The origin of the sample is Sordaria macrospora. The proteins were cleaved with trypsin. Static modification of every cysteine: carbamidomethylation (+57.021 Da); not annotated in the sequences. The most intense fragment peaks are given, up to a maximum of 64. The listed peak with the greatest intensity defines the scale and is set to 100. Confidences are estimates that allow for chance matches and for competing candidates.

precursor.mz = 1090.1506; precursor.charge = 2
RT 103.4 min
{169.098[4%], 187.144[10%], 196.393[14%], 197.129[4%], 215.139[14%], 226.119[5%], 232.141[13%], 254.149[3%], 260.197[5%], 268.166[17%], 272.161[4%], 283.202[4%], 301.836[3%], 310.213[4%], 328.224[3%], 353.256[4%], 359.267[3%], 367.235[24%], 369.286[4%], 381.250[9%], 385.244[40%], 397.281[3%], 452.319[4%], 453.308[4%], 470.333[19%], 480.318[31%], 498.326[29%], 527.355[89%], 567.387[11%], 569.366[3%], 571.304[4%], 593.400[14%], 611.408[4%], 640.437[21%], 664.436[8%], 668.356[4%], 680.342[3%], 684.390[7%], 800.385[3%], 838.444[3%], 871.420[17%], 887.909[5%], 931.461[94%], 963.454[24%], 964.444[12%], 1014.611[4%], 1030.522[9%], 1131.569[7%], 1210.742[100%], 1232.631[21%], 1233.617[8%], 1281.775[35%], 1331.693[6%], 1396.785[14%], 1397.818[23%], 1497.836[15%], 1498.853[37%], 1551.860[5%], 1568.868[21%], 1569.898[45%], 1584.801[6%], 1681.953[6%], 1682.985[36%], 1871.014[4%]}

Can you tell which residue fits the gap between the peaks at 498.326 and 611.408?
It works out to 113.082, which fits leucine or isoleucine (L/I) (residue mass 113.084).

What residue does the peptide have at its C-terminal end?
Lysine, K.

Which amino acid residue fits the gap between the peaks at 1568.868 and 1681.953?
The step is 113.085; leucine or isoleucine (L/I) has residue mass 113.084 and matches it.

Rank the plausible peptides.
* TLLGIIATDAPVSSTVLPAVLK - 99%

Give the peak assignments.
169.098 int AP, 187.144 a2, 197.129 b2-18, 215.139 b2, 260.197 y2, 268.166 int APV, 310.213 b3-18, 328.224 b3, 359.267 y3, 367.235 b4-18, 381.250 int VLPA, 385.244 b4, 397.281 int LLGI, 470.333 a5, 480.318 b5-18, 498.326 b5, 527.355 y5, 571.304 int PVSSTV, 593.400 b6-18, 611.408 b6, 640.437 y6, 664.436 b7-18, 1014.611 y10, 1210.742 y12, 1281.775 y13, 1396.785 y14, 1497.836 y15, 1551.860 y16-17, 1568.868 y16, 1681.953 y17

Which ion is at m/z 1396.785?
The identity of the m/z 1396.785 peak is y14: the last 14 residues (DAPVSSTVLPAVLK), charge 1+.

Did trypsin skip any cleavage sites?
Missed sites: 0.

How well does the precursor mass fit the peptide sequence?
Calc. m/z 1090.1510, error -0.4 ppm.